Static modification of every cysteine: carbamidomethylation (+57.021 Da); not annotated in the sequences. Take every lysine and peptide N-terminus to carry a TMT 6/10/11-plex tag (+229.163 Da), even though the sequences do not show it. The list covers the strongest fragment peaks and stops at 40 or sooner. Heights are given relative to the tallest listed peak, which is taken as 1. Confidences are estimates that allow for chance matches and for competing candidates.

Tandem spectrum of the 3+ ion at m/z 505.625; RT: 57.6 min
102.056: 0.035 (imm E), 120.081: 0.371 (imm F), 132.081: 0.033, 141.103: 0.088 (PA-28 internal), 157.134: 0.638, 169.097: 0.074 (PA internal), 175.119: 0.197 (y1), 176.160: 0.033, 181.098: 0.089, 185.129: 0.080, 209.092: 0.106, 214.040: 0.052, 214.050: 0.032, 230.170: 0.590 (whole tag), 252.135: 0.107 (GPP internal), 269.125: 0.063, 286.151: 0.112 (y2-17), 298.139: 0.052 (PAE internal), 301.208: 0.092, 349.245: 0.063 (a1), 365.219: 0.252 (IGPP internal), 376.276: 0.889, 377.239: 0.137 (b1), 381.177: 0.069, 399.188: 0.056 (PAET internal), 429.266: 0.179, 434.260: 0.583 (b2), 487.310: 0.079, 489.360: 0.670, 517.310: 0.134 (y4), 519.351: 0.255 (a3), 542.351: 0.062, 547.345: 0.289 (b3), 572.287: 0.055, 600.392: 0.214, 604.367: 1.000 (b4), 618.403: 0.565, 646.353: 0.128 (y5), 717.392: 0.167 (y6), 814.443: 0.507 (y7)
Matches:
1. FGIGPPAETIQR - confident
Molecular formula: C66[13C]4H112N17[15N]O19; Explained intensity: 57%; Protein: Titin (Ttn, A2ASS6); Location: 17780-17791; Taxon: Mus musculus; Observed mass: 1513.853 Da; Order not fixed by the main ion series: T9-Q11

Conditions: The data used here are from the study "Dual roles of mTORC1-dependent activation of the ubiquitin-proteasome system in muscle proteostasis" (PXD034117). Species: Mus musculus. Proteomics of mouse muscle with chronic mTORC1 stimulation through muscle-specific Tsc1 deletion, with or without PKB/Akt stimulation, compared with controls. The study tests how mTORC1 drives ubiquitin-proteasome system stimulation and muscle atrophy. Sample details: material: skeletal muscle. Digest: trypsin. Tandem mass spectra were obtained on Q Exactive HF.